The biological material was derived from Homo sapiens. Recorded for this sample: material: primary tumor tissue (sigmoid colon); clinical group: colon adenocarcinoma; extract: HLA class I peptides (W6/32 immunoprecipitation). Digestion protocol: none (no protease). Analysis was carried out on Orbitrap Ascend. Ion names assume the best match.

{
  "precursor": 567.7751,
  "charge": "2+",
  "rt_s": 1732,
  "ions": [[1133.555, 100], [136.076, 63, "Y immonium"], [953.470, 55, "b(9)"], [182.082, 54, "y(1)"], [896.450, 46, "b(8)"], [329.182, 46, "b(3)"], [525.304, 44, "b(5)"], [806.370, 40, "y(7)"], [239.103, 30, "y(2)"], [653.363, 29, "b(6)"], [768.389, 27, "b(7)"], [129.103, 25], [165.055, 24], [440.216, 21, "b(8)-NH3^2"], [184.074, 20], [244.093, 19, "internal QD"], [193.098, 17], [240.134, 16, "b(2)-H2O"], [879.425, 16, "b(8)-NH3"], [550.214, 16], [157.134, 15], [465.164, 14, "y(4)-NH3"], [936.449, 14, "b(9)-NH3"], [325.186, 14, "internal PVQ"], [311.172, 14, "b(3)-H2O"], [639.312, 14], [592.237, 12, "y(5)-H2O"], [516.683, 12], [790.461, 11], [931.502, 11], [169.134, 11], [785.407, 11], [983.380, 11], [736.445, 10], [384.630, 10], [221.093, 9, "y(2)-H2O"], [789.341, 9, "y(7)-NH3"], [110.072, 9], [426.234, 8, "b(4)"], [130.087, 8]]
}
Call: KEAPVQDQGY
Certainty: almost certain, 99%
Chemical formula: C49H75N13O18; Calculated mass: 1133.5353 Da; Share of listed intensity explained: 64%; Backbone bonds with an ion: 7 of 9; Protein: Zinc finger protein 8 (ZNF8, P17098); Position in protein: 164-173; Order taken from the database: K1-A3